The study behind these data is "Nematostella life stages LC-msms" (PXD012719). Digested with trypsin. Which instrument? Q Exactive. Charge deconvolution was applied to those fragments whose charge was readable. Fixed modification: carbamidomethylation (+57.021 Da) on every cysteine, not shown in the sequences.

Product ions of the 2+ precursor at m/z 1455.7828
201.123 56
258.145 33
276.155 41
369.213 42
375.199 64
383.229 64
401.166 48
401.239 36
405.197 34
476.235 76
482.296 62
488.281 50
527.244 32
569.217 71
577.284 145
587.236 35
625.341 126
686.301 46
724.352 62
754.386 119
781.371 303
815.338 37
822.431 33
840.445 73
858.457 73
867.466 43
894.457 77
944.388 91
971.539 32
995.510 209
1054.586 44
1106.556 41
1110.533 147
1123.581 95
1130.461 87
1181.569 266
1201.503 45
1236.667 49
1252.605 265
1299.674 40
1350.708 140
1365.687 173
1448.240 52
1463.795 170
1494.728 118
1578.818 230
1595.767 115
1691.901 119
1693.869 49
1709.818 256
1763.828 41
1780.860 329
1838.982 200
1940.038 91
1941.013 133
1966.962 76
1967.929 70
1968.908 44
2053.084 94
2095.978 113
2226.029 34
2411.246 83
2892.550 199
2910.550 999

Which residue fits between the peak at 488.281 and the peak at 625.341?
For a gap of 137.060, the match is histidine (H), with residue mass 137.059.

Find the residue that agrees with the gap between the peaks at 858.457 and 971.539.
Measured gap 113.082 versus residue mass 113.084: a match to leucine or isoleucine (L/I).

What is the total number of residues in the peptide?
Its length is 25 residues.

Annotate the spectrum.
mz,ion
375.20,y(3)
488.28,y(4)
625.34,y(5)
754.39,y(6)
867.47,y(7)
1123.58,y(9)
1236.67,y(10)
1350.71,y(11)
1463.80,y(12)
1578.82,y(13)
1691.90,y(14)
1838.98,y(15)
2053.08,y(17)
2411.25,y(20)
201.12,b(2)
401.24,b(4)
858.46,b(8)
971.54,b(9)
1106.56,y(9)-NH3
383.23,b(4)-H2O
482.30,b(5)-H2O
840.45,b(8)-H2O
1054.59,b(10)-H2O
2910.55,precursor

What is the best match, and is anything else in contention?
{"SLISVTQELTFLDLNIQQIEHLNNK": "99%"}

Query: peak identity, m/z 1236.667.
The peak at m/z 1236.667 is the ion y(10), which here means the last 10 residues (IQQIEHLNNK), charge 1+.